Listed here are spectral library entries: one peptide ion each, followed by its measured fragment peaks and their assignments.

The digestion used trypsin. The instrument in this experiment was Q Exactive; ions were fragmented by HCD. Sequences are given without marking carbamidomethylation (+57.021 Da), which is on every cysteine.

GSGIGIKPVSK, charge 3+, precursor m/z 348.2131
84.08 | 13.2 immonium K-NH3,
86.10 | 56.6 immonium L/I,
96.78 | 5.6,
99.06 | 10.0,
117.07 | 15.4 a2,
120.08 | 14.1,
129.10 | 42.7 y1-H2O,
130.09 | 5.9 y1-NH3,
136.08 | 28.1,
143.12 | 26.9,
145.05 | 3.4,
145.06 | 9.7 b2,
147.11 | 13.8 y1,
154.03 | 29.3,
171.11 | 6.0,
172.04 | 100.0,
175.12 | 3.2,
207.11 | 16.3,
215.64 | 4.5 y4^2+,
223.11 | 3.0,
234.14 | 8.0 y2,
235.11 | 10.3,
235.14 | 4.2,
246.18 | 3.0,
260.20 | 5.7,
333.22 | 3.3 y3,
364.74 | 15.7 y7^2+,
412.26 | 2.9 y4-H2O,
421.28 | 3.6 y8^2+,
430.27 | 15.0 y4,
432.28 | 5.7,
446.30 | 3.2,
449.79 | 12.6 y9^2+,
472.24 | 3.6,
533.33 | 11.9,
547.31 | 3.8,
558.36 | 6.6 y5,
581.32 | 5.6,
595.35 | 3.3,
728.46 | 9.6 y7
Assignment confidence: secure

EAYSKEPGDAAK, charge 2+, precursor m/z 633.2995
101.07 | 22.4,
129.10 | 52.6 y1-H2O,
136.08 | 39.5 immonium Y,
147.11 | 30.2 y1,
159.08 | 26.2,
169.10 | 26.2,
175.12 | 32.7,
186.12 | 36.5,
187.07 | 35.6,
201.09 | 28.8 b2,
204.13 | 38.3,
280.13 | 31.9,
289.19 | 21.4 y3,
302.11 | 22.0,
315.17 | 33.6,
316.15 | 20.1,
319.17 | 21.1,
332.19 | 25.0,
420.22 | 44.7,
474.76 | 26.5,
475.26 | 27.3,
518.27 | 23.8,
530.77 | 30.5,
533.26 | 33.8 y10^2+,
539.28 | 30.8,
539.78 | 39.7,
558.29 | 57.6 y6,
609.80 | 21.6,
610.30 | 35.1,
615.31 | 22.4,
616.27 | 19.1,
623.30 | 19.0,
623.80 | 32.5,
624.30 | 78.5 precursor-H2O^2+,
662.35 | 53.3,
687.33 | 23.1 y7,
690.31 | 18.4 b6-H2O,
763.39 | 100.0,
815.42 | 17.8 y8,
902.46 | 27.1 y9
Assignment confidence: probable

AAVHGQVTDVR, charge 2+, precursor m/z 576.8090
86.10 | 24.9,
101.07 | 7.9 immonium Q,
110.07 | 29.8 immonium H,
129.10 | 12.1,
141.10 | 6.1,
147.11 | 7.0,
157.13 | 7.4,
169.10 | 6.3,
175.12 | 15.0 y1,
185.13 | 7.7,
207.11 | 9.3,
231.10 | 8.3,
235.11 | 9.4,
258.14 | 7.5,
271.14 | 11.6,
274.19 | 100.0 y2,
286.14 | 8.8,
347.23 | 6.8,
351.21 | 10.5 a4,
357.21 | 7.8,
379.21 | 15.6 b4,
446.21 | 6.5,
446.71 | 6.7,
456.24 | 45.5 y8^2+,
505.77 | 10.6 y9^2+,
524.75 | 9.7,
548.26 | 8.5,
558.28 | 6.9,
559.28 | 9.2,
564.29 | 7.6 b6,
638.29 | 13.1,
646.33 | 6.0 b7-NH3,
663.36 | 6.0 b7,
717.37 | 12.7,
774.41 | 46.9 y7,
822.38 | 6.6,
827.41 | 7.9,
879.43 | 24.4 b9,
911.47 | 16.6 y8,
922.38 | 5.9
Assignment confidence: secure

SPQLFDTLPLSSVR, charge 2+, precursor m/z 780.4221
120.08 | 17.7 immonium F,
129.07 | 9.8,
157.10 | 18.0 a2,
175.12 | 17.5 y1,
185.09 | 14.6 b2,
197.13 | 8.7,
214.15 | 9.3 internal QL-CO,
226.12 | 21.2 internal PQ,
230.11 | 16.6,
242.15 | 9.2 internal QL,
248.12 | 7.7,
274.10 | 14.1,
295.14 | 9.7 b3-H2O,
313.15 | 32.9 b3,
339.20 | 11.5 internal PQL,
343.20 | 7.5,
398.24 | 13.6 a4,
408.22 | 7.7 b4-H2O,
426.23 | 35.2 b4,
545.31 | 8.3 a5,
573.30 | 10.8 b5,
658.39 | 88.6 y6,
679.38 | 10.6 y12-H2O^2+,
685.38 | 8.8,
688.33 | 10.1 b6,
728.40 | 12.4 y13-NH3^2+,
729.40 | 12.8,
737.41 | 8.1,
771.48 | 19.2,
801.46 | 8.1,
872.52 | 37.7 y8,
957.51 | 9.9,
987.55 | 64.5 y9,
1117.57 | 7.8,
1119.54 | 12.6,
1134.61 | 100.0 y10,
1171.63 | 9.5,
1218.60 | 7.9,
1247.70 | 41.6 y11,
1375.75 | 13.4 y12
Assignment confidence: secure